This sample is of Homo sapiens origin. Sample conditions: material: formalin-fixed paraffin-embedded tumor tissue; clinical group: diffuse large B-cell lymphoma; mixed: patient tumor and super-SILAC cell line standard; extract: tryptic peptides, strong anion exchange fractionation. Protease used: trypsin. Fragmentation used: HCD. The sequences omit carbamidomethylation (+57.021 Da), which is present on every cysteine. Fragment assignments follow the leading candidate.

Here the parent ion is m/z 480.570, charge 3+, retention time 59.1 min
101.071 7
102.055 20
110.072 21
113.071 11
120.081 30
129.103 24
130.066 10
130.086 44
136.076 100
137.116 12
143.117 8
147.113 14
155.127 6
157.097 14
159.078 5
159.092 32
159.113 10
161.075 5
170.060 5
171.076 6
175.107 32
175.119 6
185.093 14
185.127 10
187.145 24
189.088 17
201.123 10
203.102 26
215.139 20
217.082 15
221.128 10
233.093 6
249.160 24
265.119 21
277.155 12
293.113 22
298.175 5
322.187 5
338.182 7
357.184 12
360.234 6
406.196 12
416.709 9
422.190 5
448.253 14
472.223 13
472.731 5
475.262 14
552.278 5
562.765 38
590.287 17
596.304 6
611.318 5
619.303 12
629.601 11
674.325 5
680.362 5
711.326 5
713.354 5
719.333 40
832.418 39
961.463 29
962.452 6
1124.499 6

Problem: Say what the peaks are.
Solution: 102.055 (immonium E); 129.103 (y1-H2O); 130.086 (y1-NH3); 136.076 (immonium Y); 147.113 (y1); 175.107 (a2); 185.093 (b2-H2O); 187.145 (TI-CO internal); 203.102 (b2); 215.139 (TI internal); 249.160 (IY-CO internal); 265.119 (YE-CO internal); 277.155 (IY internal); 293.113 (YE internal); 298.175 (b3-H2O); 360.234 (y3); 406.196 (IYE internal); 416.709 (y7(2+)); 472.223 (y8-H2O(2+)); 475.262 (y4); 562.765 (y9(2+)); 590.287 (y5); 619.303 (y10(2+)); 719.333 (y6); 832.418 (y7); 961.463 (y8)

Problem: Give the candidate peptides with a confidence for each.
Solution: TTIYEIQ(+0.98)DDRGK
Estimated confidence: fairly high

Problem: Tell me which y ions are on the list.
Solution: y1, y3, y4, y5, y6, y7, y8, y9 and y10.